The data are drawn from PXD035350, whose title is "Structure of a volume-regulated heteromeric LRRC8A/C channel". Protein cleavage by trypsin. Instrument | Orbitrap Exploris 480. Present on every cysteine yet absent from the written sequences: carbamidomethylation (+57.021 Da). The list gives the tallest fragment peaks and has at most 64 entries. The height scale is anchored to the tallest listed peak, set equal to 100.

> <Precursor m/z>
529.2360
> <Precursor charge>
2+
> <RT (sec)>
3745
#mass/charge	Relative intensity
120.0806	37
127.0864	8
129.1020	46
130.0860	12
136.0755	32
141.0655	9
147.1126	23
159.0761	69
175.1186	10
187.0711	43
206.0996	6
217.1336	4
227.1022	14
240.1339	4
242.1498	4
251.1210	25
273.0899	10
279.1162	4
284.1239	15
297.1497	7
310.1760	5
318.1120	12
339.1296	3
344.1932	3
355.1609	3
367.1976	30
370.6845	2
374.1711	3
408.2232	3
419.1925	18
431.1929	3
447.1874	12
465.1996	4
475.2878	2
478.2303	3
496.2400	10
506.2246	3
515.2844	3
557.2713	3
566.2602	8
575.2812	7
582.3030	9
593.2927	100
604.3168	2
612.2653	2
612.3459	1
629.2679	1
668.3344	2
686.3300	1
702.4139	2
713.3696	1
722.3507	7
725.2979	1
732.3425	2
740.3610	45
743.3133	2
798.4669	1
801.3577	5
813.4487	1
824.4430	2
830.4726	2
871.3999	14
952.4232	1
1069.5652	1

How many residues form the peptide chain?
9 residues long.

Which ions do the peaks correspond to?
147.11 is y1, 310.18 is y2, 367.20 is y3, 496.24 is y4, 593.29 is y5, 297.15 is y5^2, 740.36 is y6, 370.68 is y6^2, 871.40 is y7, 187.07 is b2, 318.11 is b3, 129.10 is y1-H2O, 130.09 is y1-NH3, 478.23 is y4-H2O, 575.28 is y5-H2O, 722.35 is y6-H2O, 159.08 is a2, 227.10 is internal-PE, 251.12 is internal-MF-CO, 279.12 is internal-MF, 284.12 is internal-PEG, 374.17 is internal-FPE, 431.19 is internal-FPEG, 447.19 is internal-PEGY, 120.08 is imm. F, 136.08 is imm. Y

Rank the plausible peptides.
DAMFPEGYK
Posterior probability: 99%
Close rivals: none close

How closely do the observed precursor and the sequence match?
Calculated m/z 529.2366 implies an error of -1.1 ppm.